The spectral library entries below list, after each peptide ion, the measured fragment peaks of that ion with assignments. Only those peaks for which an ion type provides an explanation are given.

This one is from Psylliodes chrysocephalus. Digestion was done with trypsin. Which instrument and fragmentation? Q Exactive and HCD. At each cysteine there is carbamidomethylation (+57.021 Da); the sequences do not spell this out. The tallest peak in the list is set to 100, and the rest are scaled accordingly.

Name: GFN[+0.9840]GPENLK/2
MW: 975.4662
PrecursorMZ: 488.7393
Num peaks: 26
70.07 10 imm. P
84.04 2 imm. E-H2O
84.08 6 imm. K-NH3
86.10 27 imm. L/I
102.06 3 imm. E
120.08 48 imm. F
129.10 12 y1-H2O
130.09 4 y1-NH3
145.06 5 internal N[+0.9840]G-CO
147.11 15 y1
173.06 3 internal N[+0.9840]G
177.10 100 a2
205.10 15 b2
227.10 2 internal PE
228.13 2 internal NL
260.20 8 y2
300.67 9 y5++
341.14 2 internal PEN
374.24 4 y3
386.69 4 y7++
503.28 2 y4
600.34 10 y5
657.36 11 y6
754.37 3 y7-H2O
755.36 5 y7-NH3
772.38 32 y7
How sure: 99%